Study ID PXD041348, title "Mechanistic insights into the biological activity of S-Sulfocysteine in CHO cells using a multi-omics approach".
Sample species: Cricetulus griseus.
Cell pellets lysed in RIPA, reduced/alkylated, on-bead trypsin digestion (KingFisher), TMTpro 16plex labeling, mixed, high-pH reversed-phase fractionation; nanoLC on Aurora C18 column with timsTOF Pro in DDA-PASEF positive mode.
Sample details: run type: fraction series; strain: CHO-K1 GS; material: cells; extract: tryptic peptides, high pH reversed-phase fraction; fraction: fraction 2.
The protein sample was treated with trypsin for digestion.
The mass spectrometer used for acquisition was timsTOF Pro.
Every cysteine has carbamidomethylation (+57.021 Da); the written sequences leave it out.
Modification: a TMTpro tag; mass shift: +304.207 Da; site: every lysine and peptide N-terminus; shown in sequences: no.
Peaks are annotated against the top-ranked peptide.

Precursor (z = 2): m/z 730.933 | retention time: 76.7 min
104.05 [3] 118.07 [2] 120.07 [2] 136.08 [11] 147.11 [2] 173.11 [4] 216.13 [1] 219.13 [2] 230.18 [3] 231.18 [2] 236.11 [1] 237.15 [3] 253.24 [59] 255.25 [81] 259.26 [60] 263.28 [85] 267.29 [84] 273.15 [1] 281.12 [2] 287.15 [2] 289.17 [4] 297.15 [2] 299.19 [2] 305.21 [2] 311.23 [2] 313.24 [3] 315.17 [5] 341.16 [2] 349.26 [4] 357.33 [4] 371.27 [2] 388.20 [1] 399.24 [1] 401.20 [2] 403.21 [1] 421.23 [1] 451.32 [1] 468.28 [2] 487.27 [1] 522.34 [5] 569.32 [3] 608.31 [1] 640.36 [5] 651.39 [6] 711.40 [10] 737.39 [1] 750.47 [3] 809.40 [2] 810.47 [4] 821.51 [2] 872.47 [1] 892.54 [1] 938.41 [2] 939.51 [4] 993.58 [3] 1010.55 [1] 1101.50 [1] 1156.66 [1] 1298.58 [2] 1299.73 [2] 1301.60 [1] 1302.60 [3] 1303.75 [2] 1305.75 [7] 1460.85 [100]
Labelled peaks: 451.32: y1; 651.39: y3; 750.47: y4; 821.51: y5; 892.54: y6; 993.58: y7; 468.28: b1; 569.32: b2; 640.36: b3; 711.40: b4; 810.47: b5; 939.51: b6; 1010.55: b7; 1460.85: precursor; 136.08: Y immonium; 305.21: tag ion
Sequence: YTAAVEAK, probability 0.85
Modified residues: only the fixed ones | Formula: C54[13C]14H111N11[15N]4O19 | Monoisotopic mass: 1459.8532 Da | Backbone bonds with an ion: 7 of 7 | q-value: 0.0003 | Neutral mass: 1459.851 Da | Specificity: one end was not made by the enzyme